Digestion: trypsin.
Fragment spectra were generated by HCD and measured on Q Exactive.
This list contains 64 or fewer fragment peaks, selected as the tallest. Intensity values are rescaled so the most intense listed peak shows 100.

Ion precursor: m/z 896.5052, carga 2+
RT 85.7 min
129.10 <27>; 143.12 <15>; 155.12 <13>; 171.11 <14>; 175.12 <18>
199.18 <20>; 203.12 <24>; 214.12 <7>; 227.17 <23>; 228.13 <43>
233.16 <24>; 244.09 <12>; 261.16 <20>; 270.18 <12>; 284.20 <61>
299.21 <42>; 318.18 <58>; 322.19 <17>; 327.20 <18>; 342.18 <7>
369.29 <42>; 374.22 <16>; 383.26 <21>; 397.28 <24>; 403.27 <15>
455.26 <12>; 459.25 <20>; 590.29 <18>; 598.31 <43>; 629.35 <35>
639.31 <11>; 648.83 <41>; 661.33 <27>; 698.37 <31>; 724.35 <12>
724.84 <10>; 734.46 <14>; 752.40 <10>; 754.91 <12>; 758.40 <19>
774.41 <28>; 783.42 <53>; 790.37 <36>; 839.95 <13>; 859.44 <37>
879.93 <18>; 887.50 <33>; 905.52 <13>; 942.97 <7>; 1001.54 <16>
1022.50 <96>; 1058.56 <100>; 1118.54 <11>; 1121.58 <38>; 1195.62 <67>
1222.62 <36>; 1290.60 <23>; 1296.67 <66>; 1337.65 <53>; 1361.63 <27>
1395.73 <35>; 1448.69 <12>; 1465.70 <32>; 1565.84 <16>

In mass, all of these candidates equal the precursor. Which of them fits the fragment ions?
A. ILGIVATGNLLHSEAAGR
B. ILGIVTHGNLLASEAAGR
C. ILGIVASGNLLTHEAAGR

Selected: B, ILGIVTHGNLLASEAAGR.

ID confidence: confident, 99%
Peak assignments: 175.12 is y1; 374.22 is y4; 590.29 is y6; 661.33 is y7; 774.41 is y8; 887.50 is y9; 1001.54 is y10; 1058.56 is y11; 1195.62 is y12; 598.31 is y12^2; 1296.67 is y13; 648.83 is y13^2; 1395.73 is y14; 698.37 is y14^2; 754.91 is y15^2; 1565.84 is y16; 783.42 is y16^2; 839.95 is y17^2; 227.17 is b2; 284.20 is b3; 397.28 is b4; 734.46 is b7; 905.52 is b9; 199.18 is a2; 369.29 is a4; 143.12 is LG-CO internal; 171.11 is LG internal; 228.13 is NL internal; 270.18 is GIV internal; 383.26 is LGIV internal
Probably co-isolated: LFGIAGDTNISGDQQQK, charge 2, m/z 896.45; its peaks: 261.16 is b2; 318.18 is b3; 790.37 is y7; 1118.54 is y10; 1361.63 is y13